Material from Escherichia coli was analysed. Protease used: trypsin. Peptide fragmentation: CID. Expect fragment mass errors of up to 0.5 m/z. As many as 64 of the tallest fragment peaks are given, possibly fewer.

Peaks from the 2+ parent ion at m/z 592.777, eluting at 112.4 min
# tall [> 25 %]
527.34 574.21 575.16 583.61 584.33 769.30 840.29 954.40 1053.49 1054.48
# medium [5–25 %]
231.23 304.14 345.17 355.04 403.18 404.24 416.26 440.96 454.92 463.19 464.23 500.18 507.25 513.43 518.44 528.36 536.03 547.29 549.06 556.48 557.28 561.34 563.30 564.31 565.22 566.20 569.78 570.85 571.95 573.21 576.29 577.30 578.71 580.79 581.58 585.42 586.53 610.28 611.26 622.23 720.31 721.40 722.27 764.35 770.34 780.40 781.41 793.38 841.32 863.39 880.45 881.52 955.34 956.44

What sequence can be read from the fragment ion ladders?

The precursor appears at m/z 592.777 with charge 2+; its neutral mass is 1183.539 Da.

In the y series, reading runs from the C-terminus and begins at water plus a proton (19.018):
y2 231.23: +212.21 = maybe D + P, or L/I + V; order not shown
y3 345.17: +113.94 = N
y4 416.26: +71.09 = A
y5 563.30: +147.04 = F
y7 793.38: +230.08 = maybe D + D, or E + T, or M + V; order not shown
y8 956.44: +163.06 = Y
Interval from the last y ion to the full peptide (MH+): 228.11 = maybe D + L/I, or E + V, or M + P, or N + N; order not shown

b fragments, read from the N-terminus, starting with one proton (1.007):
b ion 507.25: +506.24 = an unresolved gap
b ion 622.23: +114.98 = D
b ion 769.30: +147.07 = F
b ion 840.29: +70.99 = A
b ion 954.40: +114.11 = N
b ion 1053.49: +99.09 = V
The whole peptide (MH+ - H2O) lies 113.05 above the last b ion, matching L/I

Given the precursor mass, the b ion at 507.25 and the y ion at 793.38 break bonds that are 115.08 apart: D

Putting the steps together: [228.11 Da]YDDFANVL. This is not a full sequence. Mass does not tell L from I, so L stands for either.

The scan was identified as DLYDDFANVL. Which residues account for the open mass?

- DL: calculated 228.111, observed 228.11
The peptide's calculated mass is 1183.540 Da.

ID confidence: 0.99
Peak annotations: 231.23 -> y2; 345.17 -> y3; 416.26 -> y4; 507.25 -> b4; 563.30 -> y5; 583.61 -> precursor-H2O++; 622.23 -> b5; 769.30 -> b6; 770.34 -> b6 isotope; 793.38 -> y7; 840.29 -> b7; 841.32 -> b7 isotope; 954.40 -> b8; 955.34 -> b8 isotope; 956.44 -> y8; 1053.49 -> b9; 1054.48 -> b9 isotope